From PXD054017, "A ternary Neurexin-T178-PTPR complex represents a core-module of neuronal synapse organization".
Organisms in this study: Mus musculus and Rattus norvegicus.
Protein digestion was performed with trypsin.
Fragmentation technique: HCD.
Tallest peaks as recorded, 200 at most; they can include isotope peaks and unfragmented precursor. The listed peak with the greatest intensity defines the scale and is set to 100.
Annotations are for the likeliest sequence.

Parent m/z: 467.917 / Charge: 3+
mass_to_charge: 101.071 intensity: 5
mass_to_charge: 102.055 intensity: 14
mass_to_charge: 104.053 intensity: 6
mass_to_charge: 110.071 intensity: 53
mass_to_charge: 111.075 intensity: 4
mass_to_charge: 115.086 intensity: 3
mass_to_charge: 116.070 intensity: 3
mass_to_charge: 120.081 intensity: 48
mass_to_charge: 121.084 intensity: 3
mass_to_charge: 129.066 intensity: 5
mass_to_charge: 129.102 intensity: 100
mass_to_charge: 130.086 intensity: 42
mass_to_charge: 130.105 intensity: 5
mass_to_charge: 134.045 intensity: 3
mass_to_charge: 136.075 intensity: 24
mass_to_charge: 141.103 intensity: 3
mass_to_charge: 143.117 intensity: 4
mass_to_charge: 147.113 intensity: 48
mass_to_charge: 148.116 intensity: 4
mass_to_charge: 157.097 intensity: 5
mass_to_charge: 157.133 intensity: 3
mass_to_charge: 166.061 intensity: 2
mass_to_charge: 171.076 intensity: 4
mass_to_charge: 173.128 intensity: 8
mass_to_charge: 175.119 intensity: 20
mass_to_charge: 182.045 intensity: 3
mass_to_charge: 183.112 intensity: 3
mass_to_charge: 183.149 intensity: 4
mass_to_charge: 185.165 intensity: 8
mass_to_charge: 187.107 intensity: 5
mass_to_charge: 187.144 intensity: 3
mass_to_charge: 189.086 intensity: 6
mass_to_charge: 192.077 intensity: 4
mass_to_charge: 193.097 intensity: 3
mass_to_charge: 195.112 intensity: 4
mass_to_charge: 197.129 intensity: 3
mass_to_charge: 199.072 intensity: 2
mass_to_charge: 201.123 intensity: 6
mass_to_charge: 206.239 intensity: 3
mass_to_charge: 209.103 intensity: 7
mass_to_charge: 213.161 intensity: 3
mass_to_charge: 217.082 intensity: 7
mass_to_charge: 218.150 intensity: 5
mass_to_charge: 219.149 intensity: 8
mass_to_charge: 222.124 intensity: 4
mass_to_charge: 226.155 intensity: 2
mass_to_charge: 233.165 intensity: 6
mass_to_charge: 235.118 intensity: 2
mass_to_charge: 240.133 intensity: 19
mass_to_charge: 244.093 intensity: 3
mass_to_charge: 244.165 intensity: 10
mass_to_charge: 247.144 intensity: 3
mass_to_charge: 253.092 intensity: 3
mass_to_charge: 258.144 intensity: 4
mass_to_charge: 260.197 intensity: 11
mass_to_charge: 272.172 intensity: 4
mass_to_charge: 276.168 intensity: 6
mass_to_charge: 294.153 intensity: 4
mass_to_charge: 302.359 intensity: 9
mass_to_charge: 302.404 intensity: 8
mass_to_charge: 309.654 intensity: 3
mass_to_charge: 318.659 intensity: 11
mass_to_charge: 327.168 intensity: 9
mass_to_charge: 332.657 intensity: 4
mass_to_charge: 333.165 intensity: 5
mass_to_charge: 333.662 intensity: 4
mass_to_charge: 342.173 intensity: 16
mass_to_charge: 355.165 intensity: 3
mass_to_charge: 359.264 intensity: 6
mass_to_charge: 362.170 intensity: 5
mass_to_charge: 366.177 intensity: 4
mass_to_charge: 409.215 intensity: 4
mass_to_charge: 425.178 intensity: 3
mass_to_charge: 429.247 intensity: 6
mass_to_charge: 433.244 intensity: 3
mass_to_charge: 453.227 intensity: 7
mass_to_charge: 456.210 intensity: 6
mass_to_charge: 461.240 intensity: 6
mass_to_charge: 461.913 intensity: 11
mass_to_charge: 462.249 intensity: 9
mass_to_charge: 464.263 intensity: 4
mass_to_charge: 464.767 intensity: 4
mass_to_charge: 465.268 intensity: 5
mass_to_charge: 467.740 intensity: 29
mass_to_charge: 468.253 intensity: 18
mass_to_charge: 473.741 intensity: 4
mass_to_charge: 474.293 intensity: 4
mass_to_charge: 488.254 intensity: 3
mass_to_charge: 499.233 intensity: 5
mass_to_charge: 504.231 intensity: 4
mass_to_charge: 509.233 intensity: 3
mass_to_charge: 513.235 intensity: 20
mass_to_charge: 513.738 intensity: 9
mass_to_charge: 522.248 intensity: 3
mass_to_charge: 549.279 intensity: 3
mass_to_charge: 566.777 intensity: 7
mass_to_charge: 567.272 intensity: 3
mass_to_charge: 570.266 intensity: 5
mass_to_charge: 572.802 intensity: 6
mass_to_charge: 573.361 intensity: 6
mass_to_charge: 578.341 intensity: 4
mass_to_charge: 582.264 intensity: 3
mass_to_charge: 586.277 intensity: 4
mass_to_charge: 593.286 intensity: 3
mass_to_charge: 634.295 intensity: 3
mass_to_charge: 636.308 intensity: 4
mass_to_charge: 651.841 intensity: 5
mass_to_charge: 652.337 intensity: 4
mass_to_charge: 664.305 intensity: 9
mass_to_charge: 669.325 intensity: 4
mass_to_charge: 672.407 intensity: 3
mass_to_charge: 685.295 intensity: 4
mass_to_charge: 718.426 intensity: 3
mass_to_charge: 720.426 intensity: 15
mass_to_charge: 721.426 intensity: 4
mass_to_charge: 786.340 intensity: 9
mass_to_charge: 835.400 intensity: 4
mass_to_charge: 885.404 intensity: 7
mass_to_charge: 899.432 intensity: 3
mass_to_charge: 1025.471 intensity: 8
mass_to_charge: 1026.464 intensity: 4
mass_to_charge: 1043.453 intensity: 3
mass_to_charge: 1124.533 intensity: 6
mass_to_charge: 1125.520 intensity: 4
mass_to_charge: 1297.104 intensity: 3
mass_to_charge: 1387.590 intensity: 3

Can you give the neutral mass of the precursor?
1400.729 Da, obtained as 3 × (m/z − 1.00728).

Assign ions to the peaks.
y1 = 147.11, y2 = 260.20, y3 = 359.26, y4 = 474.29, y5 = 573.36, y6 = 720.43, y7^2+ = 429.25, y8^2+ = 464.77, y10^2+ = 572.80, b2 = 258.14, b9^2+ = 522.25, y1-H2O = 129.10, y1-NH3 = 130.09, b2-H2O = 240.13, b3-NH3 = 342.17, b4-H2O = 456.21, b6-H2O = 664.31, b6-H2O^2+ = 332.66, b9-H2O = 1025.47, b9-H2O^2+ = 513.24, b10-H2O = 1124.53, b10-NH3 = 1125.52, a1 = 102.06, prec-H2O^3+ = 461.91, int. VI-CO = 185.17, int. TD-CO = 189.09, int. TD-H2O = 199.07, int. AH = 209.10, int. VI = 213.16, int. TD = 217.08, int. FV-CO = 219.15, int. FV = 247.14, int. FVD = 362.17, int. TDAH = 425.18, int. FVDV = 461.24, int. HFVD = 499.23, H immonium = 110.07, F immonium = 120.08, H immonium M+1 = 111.08, F immonium M+1 = 121.08, y1-H2O M+1 = 130.11, y1 M+1 = 148.12, prec-H2O^3+ M+1 = 462.25, b9-H2O^2+ M+1 = 513.74, y6 M+1 = 721.43, b9-H2O M+1 = 1026.46

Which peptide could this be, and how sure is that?
EKTDAHFVDVIK (confidence 99%)

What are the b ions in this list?
b2 and b9.

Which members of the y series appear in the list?
y1, y2, y3, y4, y5, y6, y7, y8 and y10.

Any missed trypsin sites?
Missed cleavage count: 1; located after K2.

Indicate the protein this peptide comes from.
Adenylate cyclase type 9 (Adcy9, P51830, Mus musculus), residues 722 to 733; the same sequence is also encoded elsewhere (other genes: 1).